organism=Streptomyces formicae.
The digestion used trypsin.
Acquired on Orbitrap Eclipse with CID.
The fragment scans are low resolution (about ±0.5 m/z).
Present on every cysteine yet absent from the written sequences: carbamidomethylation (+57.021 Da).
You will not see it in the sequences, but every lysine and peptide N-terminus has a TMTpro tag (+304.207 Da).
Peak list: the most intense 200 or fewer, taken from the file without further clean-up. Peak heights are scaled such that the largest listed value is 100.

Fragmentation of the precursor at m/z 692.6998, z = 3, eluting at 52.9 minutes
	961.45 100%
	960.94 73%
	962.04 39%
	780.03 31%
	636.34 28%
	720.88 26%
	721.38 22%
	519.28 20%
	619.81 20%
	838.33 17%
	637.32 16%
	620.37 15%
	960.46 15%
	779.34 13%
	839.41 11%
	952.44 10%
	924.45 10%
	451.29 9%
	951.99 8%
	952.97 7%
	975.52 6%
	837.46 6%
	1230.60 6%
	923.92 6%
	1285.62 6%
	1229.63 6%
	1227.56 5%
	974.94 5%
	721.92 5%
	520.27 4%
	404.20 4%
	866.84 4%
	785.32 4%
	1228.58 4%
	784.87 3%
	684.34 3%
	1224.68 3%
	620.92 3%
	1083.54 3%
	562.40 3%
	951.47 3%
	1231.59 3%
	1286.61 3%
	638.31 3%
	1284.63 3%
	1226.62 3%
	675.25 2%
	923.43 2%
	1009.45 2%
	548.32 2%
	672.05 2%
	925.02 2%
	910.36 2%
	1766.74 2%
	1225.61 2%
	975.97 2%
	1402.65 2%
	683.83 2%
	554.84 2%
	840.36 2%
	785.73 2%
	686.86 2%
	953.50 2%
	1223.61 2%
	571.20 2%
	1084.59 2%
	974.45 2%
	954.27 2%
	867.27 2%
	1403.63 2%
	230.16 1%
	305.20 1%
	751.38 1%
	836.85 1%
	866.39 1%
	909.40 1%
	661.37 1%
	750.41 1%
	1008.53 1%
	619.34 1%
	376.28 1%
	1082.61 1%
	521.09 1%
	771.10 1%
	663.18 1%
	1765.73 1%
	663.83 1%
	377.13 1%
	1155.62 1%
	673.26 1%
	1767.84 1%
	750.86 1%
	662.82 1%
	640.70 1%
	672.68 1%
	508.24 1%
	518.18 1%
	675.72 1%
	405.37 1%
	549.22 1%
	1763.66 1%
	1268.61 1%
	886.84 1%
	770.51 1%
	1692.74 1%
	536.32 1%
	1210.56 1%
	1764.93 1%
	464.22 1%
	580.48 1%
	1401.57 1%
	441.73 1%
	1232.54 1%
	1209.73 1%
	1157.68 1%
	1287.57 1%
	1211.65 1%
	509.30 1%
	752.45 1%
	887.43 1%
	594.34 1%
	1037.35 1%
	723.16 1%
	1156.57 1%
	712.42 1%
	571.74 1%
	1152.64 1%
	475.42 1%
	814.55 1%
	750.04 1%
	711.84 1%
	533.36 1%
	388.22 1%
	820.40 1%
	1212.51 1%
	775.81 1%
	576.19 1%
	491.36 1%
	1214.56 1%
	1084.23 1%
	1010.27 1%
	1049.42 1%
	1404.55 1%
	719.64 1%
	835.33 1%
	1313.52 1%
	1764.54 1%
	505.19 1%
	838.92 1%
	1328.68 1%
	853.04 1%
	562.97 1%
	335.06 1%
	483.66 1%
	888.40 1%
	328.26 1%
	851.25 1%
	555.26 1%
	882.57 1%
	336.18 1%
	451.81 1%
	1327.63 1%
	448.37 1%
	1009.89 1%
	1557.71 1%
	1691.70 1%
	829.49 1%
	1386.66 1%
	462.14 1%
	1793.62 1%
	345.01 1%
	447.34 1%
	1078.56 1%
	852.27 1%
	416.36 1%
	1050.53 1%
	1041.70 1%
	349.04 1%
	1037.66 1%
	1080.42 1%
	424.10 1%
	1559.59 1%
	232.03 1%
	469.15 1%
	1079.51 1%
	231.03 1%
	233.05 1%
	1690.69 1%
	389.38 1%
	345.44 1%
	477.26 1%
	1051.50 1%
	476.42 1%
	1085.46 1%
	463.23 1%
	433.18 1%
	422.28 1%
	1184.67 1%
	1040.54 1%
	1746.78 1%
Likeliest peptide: VDGDKDSDGAYLGR - very strong, 99%
Mods: only the fixed ones; Chemical formula: C76[13C]14H144N20[15N]4O31; Calculated mass: 2075.0780 Da; Matched intensity: 23%; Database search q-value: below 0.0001; Protein: Glycosyl hydrolase (KY5_7052c, A0A291QJS6); Location: 354-367; Order not shown by the fragments: G3-D6, S7-D8, G9-A10, Y11-G13
Fragment ions:
  404.20 b1
  405.37 b1 isotope
  519.28 b2
  520.27 b2 isotope
  548.32 a3
  619.81 b6++
  636.34 y6
  637.32 y6 isotope
  684.34 y10-H2O++
  720.88 b8++
  779.34 y12++
  784.87 b10++
  838.33 y8
  951.99 b13++